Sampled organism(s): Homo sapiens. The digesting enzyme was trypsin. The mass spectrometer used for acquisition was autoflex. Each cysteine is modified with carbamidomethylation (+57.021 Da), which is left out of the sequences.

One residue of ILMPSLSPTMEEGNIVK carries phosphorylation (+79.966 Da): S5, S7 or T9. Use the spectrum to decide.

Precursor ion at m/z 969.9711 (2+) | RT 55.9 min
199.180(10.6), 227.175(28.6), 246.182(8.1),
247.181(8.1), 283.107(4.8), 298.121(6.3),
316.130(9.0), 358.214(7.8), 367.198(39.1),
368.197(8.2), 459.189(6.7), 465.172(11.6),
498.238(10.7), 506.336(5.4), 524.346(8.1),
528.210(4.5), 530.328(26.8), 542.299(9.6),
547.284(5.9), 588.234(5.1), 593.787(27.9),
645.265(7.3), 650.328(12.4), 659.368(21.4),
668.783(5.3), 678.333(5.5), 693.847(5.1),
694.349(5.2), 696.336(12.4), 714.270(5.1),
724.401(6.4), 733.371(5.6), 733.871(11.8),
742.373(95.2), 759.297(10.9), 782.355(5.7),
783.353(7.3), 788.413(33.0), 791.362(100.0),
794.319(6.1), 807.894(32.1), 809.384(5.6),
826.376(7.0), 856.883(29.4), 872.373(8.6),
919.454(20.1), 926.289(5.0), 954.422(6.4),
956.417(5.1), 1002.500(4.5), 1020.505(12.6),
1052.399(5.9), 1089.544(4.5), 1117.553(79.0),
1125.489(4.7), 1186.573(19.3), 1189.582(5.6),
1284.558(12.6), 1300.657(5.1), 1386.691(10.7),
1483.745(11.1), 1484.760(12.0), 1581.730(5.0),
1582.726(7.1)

There is a fit between b5 at 542.299 and y11 at 1284.558 and S7, and none between b5 at 542.299 and y11 at 1284.558 and S5. The observation of y9 at 1020.505 and y10 at 1117.553 is consistent with S7 and inconsistent with T9. Site assignment: S7 (ILMPSLS(ph)PTMEEGNIVK).

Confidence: very strong, 99%
Peak identities: 246.182 = y2; 530.328 = y5; 659.368 = y6; 788.413 = y7; 1020.505 = y9; 1117.553 = y10; 1284.558 = y11; 1581.730 = y14; 791.362 = y14^2; 856.883 = y15^2; 227.175 = b2; 358.214 = b3; 542.299 = b5; 1002.500 = y9-18; 1186.573 = y11-98; 593.787 = y11-98^2; 650.328 = y12-98^2; 1386.691 = y13-98; 693.847 = y13-98^2; 1483.745 = y14-98; 742.373 = y14-98^2; 782.355 = y14-18^2; 807.894 = y15-98^2; 724.401 = b7-98; 199.180 = a2; 298.121 = int. MPS-18; 316.130 = int. MPS; 459.189 = int. PTME; 465.172 = int. PSLS(ph); 588.234 = int. PTMEE; 694.349 = y13-98^2 M+1; 1484.760 = y14-98 M+1; 1582.726 = y14 M+1